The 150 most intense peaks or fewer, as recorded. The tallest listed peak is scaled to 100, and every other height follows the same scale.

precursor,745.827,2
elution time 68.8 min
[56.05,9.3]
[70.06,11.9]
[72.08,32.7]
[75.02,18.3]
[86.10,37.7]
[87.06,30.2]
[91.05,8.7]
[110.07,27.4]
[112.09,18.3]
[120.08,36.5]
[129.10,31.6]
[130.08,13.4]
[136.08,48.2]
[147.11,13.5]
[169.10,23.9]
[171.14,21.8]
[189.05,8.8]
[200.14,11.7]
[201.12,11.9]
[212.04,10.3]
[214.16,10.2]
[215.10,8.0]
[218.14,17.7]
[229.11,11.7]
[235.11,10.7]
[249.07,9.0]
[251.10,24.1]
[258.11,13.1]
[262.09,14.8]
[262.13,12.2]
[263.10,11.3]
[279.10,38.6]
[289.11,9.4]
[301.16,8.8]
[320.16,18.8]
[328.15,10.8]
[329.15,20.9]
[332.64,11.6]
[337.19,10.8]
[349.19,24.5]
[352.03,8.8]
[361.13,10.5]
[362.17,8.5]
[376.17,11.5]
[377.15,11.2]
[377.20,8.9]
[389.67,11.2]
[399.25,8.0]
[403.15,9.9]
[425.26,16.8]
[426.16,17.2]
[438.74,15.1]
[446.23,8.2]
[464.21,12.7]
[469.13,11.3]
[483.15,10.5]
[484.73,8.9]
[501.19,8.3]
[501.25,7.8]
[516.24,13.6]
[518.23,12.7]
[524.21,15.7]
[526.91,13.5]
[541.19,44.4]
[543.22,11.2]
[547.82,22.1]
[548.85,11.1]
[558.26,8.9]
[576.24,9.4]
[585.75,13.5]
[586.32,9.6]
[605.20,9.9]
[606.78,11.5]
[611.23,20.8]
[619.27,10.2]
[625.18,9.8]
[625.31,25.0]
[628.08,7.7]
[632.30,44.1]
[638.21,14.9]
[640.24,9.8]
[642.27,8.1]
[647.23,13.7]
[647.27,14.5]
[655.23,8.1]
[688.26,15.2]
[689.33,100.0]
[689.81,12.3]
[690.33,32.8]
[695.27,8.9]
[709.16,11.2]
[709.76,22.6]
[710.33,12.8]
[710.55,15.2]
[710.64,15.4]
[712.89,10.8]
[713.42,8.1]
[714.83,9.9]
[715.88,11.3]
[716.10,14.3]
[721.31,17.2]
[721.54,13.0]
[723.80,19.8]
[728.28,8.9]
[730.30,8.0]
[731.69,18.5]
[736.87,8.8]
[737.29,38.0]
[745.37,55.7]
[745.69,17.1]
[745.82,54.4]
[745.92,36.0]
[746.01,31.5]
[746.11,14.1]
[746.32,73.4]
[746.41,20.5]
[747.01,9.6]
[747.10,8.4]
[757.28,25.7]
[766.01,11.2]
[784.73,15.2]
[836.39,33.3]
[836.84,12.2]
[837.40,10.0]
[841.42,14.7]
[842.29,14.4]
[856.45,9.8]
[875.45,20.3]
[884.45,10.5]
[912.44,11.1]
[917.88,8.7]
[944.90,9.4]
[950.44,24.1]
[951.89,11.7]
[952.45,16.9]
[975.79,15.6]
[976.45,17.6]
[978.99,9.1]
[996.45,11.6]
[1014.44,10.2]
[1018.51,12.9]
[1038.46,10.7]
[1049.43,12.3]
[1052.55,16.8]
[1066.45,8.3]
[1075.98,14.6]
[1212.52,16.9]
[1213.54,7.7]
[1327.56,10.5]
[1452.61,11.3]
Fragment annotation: 70.06: imm P, 87.06: imm N, 120.08: imm F, 129.10: y1-H2O, 130.08: y1-NH3, 136.08: imm Y, 200.14: y2-H2O, 201.12: y2-NH3, 251.10: a2, 279.10: b2, 349.19: y3, 377.15: int. FDN, 426.16: b3, 464.21: y4, 518.23: y5-NH3, 524.21: int. FDNF, 541.19: b4, 606.78: y11++, 632.30: y6, 638.21: b5-NH3, 655.23: b5, 689.33: y7, 690.33: y7 13C, 737.29: precursor-NH3++, 836.39: y8, 837.40: y8 13C, 842.29: b7-NH3, 950.44: y9, 1212.52: y11, 1327.56: y12
Rank 1: YDFDNFGPADMAK (prob. 90%)
Calculated mass: 1489.6184 Da
Intensity explained: 30%
Species: Haloferax mediterranei
Observed mass: 1489.639 Da

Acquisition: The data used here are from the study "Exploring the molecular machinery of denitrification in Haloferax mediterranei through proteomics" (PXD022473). The sample was taken from Haloferax mediterranei ATCC 33500. The sample: strain: R-4 (ATCC 33500); material: membrane fraction (detergent micelles); genotype: wild type; treatment: anaerobic with 50 mM nitrate (denitrifying); time: 6 days anaerobic incubation; medium: 20% salt water with 0.5% yeast extract; extract: Triton X-100 solubilised membrane proteins; method: reversed-phase peptide LC, positive ESI QTOF, Auto MS/MS. The proteins had been digested by trypsin. Ion dissociation was performed by CID.